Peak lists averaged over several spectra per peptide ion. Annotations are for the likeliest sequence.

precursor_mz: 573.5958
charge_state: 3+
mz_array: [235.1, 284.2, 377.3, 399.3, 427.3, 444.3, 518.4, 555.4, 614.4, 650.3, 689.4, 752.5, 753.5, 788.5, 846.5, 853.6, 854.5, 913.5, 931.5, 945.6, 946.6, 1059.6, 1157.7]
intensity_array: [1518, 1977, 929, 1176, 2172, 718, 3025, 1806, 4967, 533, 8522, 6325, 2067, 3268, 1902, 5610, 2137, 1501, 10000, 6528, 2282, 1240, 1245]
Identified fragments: {"427.3": "y3", "614.4": "b6", "689.4": "y5", "788.5": "y6", "913.5": "b9-18", "931.5": "b9"}
Interpretation: RGATDLDSDVDFDHR (highly likely, 90%)
Modifications: none | Chemical formula: C70H107N23O28 | Monoisotopic mass: 1717.7656 Da

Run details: The specimen is from Zea mays. Fragmentation was carried out by HCD. Fragment masses are of low resolution, good to about 0.5 m/z.